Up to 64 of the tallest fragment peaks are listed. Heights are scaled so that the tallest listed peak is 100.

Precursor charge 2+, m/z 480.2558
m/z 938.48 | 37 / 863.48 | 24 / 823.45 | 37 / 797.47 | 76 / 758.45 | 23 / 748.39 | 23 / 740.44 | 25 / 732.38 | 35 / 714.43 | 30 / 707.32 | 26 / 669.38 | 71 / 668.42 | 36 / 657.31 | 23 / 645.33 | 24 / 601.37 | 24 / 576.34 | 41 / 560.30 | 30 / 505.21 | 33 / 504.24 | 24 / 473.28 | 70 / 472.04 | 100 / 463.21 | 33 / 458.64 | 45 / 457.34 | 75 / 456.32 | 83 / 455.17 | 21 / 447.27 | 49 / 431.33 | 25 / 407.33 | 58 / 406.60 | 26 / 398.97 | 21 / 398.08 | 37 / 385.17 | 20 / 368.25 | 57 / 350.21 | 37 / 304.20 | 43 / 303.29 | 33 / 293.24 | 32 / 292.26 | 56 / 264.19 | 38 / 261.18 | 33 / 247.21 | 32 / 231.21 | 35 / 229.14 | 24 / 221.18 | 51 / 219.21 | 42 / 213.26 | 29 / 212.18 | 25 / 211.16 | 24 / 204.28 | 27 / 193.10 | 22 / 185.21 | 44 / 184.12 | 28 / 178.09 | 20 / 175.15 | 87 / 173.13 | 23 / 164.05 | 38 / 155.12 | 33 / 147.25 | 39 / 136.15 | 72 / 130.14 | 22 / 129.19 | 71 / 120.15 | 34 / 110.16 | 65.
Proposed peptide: (+26)-HGAPDAPLR, 0.80
Assignments:
110.16	immonium H
136.15	a1
164.05	b1
175.15	y1
193.10	a2
221.18	b2
264.19	a3
292.26	b3
385.17	y3
456.32	y4
504.24	b5
668.42	y6

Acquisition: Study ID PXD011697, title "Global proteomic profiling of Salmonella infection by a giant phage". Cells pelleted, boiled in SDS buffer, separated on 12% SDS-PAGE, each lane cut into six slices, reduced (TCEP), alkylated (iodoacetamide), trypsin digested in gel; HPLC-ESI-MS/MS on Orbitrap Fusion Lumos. Recorded for this sample: organism: Salmonella enterica serovar Typhimurium; material: cells; medium: M9CA medium with glucose. Digestion of the proteins employed trypsin. Acquisition was done on Orbitrap Fusion Lumos. MS2 resolution: low (0.5 m/z tolerance).